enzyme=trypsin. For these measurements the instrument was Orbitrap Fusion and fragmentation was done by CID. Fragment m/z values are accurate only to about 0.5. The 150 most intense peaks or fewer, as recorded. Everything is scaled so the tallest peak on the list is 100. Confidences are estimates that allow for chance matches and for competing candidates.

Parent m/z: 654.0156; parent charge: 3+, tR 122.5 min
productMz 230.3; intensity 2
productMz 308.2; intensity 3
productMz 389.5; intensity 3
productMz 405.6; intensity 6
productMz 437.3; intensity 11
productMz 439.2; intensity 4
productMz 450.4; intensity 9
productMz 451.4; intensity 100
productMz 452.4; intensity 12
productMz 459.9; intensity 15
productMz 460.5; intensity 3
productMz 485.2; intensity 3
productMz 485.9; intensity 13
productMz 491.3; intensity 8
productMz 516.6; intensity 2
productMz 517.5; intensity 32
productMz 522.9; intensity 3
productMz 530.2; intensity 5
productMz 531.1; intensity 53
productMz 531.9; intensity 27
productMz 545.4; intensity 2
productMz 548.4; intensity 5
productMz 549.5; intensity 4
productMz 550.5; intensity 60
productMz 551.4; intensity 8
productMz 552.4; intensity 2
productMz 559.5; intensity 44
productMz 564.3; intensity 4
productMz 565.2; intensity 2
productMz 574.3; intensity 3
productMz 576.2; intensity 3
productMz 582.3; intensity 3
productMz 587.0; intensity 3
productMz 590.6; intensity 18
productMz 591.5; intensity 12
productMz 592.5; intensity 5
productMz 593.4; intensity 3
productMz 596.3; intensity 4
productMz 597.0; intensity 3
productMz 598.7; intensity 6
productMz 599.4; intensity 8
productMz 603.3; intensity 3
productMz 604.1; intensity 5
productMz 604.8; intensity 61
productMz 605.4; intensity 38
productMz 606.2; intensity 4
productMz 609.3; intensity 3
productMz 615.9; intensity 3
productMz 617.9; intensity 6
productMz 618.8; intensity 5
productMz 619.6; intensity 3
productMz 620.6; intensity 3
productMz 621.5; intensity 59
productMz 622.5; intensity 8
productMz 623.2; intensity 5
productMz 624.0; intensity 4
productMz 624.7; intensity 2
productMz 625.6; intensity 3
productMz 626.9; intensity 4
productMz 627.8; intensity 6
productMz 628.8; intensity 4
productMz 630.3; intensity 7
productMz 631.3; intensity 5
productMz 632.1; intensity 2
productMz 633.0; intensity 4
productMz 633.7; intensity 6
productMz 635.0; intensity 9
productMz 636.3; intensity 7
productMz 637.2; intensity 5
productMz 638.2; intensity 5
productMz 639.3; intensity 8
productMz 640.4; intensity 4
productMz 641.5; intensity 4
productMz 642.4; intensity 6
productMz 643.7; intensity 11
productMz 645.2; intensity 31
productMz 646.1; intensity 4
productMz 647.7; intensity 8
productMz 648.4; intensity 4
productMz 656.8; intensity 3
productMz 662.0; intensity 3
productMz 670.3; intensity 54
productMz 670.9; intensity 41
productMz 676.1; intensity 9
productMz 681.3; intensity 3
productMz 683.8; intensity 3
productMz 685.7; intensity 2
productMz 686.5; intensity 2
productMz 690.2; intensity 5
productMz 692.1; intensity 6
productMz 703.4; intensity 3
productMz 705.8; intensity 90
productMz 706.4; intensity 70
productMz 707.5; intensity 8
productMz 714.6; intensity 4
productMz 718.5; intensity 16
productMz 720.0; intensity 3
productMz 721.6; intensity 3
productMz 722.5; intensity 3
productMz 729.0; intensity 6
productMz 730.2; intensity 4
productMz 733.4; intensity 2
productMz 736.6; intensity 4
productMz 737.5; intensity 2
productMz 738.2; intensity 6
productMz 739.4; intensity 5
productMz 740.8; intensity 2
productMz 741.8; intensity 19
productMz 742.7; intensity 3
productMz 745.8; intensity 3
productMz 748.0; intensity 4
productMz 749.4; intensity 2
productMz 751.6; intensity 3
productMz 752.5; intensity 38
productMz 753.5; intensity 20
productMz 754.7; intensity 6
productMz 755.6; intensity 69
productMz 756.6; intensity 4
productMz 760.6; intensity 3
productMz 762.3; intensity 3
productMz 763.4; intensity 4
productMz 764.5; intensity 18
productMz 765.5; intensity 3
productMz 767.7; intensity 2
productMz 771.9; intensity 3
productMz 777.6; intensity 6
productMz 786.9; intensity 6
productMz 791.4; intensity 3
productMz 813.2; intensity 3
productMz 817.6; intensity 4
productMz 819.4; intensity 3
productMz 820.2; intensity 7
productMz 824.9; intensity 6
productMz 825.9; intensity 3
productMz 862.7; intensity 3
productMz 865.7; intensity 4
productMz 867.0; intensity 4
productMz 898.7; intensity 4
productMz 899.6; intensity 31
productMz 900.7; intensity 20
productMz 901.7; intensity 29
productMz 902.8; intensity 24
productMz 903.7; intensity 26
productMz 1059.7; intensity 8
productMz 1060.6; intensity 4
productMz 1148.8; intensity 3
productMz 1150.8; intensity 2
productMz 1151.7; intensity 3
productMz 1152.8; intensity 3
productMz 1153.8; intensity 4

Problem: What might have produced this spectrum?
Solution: [TMTpro]-WIC[Carbamidomethyl]HC[Carbamidomethyl]FMAVK[TMTpro]
Est. probability: 99%

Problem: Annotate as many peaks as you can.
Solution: 451.4 (y1), 705.8 (b8++), 755.6 (b9++), 604.8 (b6++), 550.5 (y2), 621.5 (y3), 670.3 (b7++), 531.1 (b5++), 752.5 (y4), 899.6 (y5), 901.7 (b4), 900.7 (y5 M+1), 753.5 (y4 M+1), 764.5 (b3), 452.4 (y1 M+1), 450.4 (y5++), 622.5 (y3 M+1), 1059.7 (y6), 491.3 (b1), 551.4 (y2 M+1), 1060.6 (y6 M+1), 765.5 (b3 M+1)

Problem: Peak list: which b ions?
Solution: b1, b3, b4, b5, b6, b7, b8 and b9.